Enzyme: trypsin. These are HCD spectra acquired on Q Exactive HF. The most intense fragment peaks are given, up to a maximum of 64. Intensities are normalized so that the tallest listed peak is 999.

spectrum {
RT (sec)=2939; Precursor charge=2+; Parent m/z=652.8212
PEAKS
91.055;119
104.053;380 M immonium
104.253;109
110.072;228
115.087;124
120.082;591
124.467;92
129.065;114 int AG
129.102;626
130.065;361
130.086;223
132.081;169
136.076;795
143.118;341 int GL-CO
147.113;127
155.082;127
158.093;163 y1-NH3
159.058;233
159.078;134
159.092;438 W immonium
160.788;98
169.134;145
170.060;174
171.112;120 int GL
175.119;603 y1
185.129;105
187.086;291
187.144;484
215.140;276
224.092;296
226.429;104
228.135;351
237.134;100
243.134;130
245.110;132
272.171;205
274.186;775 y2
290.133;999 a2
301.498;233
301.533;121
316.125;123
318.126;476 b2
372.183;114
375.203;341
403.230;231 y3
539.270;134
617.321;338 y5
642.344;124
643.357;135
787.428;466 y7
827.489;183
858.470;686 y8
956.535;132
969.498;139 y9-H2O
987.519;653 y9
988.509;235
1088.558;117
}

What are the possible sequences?
MWEAGLVDEVR (99%)